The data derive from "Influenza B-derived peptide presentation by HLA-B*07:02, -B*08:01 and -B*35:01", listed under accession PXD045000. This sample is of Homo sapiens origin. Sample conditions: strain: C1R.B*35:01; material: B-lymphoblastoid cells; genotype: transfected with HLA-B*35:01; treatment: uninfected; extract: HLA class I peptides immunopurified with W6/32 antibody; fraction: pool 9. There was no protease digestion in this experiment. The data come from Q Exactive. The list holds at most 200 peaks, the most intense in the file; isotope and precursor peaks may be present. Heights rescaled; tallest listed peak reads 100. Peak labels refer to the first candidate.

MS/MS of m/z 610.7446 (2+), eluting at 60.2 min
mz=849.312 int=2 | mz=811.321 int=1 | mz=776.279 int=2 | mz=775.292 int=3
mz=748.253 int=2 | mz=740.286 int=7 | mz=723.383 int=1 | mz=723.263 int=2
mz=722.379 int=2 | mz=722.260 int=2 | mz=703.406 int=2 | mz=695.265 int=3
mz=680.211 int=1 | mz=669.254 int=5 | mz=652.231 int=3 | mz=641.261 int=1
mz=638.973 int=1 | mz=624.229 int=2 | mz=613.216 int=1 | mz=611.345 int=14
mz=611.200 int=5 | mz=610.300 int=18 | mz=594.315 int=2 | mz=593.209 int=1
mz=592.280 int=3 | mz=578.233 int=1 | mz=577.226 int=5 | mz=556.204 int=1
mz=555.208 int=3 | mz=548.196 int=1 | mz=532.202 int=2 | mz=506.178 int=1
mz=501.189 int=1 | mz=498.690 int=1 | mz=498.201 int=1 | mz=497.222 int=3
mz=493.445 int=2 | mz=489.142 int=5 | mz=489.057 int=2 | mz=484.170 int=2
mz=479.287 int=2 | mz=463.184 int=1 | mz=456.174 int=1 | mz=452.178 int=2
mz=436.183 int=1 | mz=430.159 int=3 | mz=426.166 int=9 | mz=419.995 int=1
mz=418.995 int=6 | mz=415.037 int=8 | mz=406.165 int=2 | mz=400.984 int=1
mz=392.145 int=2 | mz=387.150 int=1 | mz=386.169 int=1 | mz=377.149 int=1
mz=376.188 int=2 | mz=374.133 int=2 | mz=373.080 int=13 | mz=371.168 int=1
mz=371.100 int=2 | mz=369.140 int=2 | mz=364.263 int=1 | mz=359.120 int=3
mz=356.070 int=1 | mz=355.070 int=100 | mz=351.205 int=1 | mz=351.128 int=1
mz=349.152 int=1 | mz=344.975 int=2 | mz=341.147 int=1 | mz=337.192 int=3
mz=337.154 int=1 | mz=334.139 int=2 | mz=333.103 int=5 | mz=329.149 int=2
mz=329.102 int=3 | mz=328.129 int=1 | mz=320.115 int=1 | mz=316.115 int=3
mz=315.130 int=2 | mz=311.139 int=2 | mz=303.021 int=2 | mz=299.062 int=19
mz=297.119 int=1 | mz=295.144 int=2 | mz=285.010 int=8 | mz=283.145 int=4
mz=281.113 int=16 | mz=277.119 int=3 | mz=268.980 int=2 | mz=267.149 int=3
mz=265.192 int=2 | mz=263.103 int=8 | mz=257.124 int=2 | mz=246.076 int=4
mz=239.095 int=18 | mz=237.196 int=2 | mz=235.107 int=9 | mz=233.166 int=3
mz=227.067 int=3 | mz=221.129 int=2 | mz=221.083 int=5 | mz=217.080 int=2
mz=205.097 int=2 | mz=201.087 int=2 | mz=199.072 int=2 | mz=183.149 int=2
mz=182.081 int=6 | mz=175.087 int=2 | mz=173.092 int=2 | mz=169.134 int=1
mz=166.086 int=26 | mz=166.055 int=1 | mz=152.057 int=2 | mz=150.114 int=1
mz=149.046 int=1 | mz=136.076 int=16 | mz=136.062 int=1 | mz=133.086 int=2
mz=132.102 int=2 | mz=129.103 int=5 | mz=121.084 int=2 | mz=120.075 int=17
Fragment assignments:
m/z 166.09: y1
m/z 136.08: Imm-Y
m/z 281.11: y2
m/z 426.17: b3
m/z 263.10: y2-H2O
m/z 740.29: b6
m/z 669.25: b5
m/z 283.15: a2
m/z 359.12: int DEN
m/z 316.12: int AED
m/z 430.16: int DENA
m/z 555.21: b4
m/z 652.23: b5-NH3
m/z 392.15: y3-H2O
m/z 311.14: b2
m/z 257.12: int NAA
m/z 315.13: int ENA
m/z 297.12: int ENA-H2O
m/z 387.15: int AAED
m/z 811.32: b7
m/z 386.17: int ENAA
m/z 463.18: y4-H2O
m/z 641.26: a5
Best candidate: YFDENAAEDF
ID confidence: very strong
Also possible: n/a
Elemental formula: C55H69N11O21
Calculated monoisotopic mass: 1219.4669 Da
Precursor error: +6.3 ppm
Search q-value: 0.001
Source protein: Ubiquitin carboxyl-terminal hydrolase 15 (USP15, Q9Y4E8)
Residues: 761-770
Measured neutral mass: 1219.475 Da